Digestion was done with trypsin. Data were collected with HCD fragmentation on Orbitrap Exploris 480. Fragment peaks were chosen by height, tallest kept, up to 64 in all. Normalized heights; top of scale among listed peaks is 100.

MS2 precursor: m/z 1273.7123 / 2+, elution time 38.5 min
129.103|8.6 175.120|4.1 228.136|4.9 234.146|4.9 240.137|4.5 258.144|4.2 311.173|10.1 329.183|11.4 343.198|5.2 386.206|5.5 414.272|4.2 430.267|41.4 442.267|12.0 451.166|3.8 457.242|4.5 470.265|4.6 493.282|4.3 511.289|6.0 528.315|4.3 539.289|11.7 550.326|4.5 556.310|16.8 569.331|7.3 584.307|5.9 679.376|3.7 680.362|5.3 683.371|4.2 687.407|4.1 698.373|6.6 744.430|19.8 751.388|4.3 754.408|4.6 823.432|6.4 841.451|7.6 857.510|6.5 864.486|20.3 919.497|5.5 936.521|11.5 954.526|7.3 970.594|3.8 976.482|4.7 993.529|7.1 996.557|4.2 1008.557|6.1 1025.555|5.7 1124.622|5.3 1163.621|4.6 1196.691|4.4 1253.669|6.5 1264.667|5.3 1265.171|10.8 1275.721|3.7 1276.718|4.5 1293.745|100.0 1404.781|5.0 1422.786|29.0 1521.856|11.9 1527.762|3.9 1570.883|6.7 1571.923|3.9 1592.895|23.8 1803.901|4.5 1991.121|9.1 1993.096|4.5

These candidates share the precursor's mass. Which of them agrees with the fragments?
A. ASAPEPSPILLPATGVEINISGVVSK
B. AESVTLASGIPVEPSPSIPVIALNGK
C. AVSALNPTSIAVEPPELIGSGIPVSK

It is C, AVSALNPTSIAVEPPELIGSGIPVSK. Ion matches (b and y): 1 for A, 0 for B and 22 for C.

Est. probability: 0.99
Peak assignments: y1-18 = 129.103, LN internal = 228.136, y2 = 234.146, b3-18 = 240.137, b3 = 258.144, b4-18 = 311.173, b4 = 329.183, SALN internal = 386.206, a5 = 414.272, y4 = 430.267, b5 = 442.267, PTSIA internal = 470.265, a6 = 528.315, b6-17 = 539.289, PPELI internal = 550.326, b6 = 556.310, PTSIAV internal = 569.331, y7 = 687.407, y8 = 744.430, b8 = 754.408, b9-18 = 823.432, b9 = 841.451, y9 = 857.510, b10-18 = 936.521, b10 = 954.526, y10 = 970.594, b11 = 1025.555, b12 = 1124.622, y12 = 1196.691, b13 = 1253.669, y13-17 = 1276.718, y13 = 1293.745, y14-18 = 1404.781, y14 = 1422.786, y15 = 1521.856, y16 = 1592.895, y20 = 1991.121